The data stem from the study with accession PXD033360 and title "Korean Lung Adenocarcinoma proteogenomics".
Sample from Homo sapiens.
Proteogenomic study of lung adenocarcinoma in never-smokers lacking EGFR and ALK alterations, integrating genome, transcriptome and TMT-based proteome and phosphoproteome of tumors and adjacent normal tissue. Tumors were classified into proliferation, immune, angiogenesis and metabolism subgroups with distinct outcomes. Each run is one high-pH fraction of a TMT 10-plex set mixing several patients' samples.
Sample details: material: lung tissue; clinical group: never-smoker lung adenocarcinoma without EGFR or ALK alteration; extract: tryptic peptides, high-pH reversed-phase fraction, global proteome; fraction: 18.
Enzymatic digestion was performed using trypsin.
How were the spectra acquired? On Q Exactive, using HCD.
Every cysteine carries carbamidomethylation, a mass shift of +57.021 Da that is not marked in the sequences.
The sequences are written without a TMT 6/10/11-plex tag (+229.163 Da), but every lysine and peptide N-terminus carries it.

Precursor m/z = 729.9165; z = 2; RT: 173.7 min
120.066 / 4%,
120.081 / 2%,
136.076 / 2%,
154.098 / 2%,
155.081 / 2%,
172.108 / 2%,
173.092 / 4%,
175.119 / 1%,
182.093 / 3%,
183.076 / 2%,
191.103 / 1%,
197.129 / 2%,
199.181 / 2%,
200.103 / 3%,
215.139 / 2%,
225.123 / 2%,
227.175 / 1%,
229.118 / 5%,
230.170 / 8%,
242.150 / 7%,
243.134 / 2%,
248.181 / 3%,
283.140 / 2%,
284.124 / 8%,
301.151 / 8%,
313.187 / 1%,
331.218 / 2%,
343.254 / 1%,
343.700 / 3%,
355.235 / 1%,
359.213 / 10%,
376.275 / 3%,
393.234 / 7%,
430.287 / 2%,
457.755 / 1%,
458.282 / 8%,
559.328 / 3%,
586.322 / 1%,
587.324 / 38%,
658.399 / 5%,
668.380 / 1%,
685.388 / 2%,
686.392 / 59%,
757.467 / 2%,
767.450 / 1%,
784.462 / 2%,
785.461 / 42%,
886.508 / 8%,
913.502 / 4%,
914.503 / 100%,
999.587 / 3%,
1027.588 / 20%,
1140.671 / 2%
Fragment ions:
120.07 → y_1+
172.11 → internal QA-CO
173.09 → y_2-H2O+
191.10 → y_2+
199.18 → internal II-CO
200.10 → internal QA
215.14 → internal EI-CO
225.12 → internal EI-H2O
227.18 → internal II
229.12 → internal VE
230.17 → whole tag
242.15 → internal IQ
243.13 → internal EI
301.15 → y_3-H2O+
313.19 → internal IQA
331.22 → a_1+
355.24 → internal IIQ
359.21 → b_1+
430.29 → a_2+
458.28 → b_2+
559.33 → a_3+
587.32 → b_3+
658.40 → a_4+
668.38 → b_4-H2O+
686.39 → b_4+
757.47 → a_5+
767.45 → b_5-H2O+
785.46 → b_5+
886.51 → a_6+
914.50 → b_6+
999.59 → a_7+
1027.59 → b_7+
1140.67 → b_8+
Assignment: EVEVVEIIQAT [very strong]
PTMs: only the fixed ones; Molecular formula: C62[13C]4H112N13[15N]O22; Calculated monoisotopic mass: 1457.8180 Da; Precursor mass error: +0.3 ppm; Intensity explained: 87%; Backbone bonds with an ion: 10 of 10; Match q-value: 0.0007; Measured neutral mass: 1457.818 Da; Stretches of unproven order: none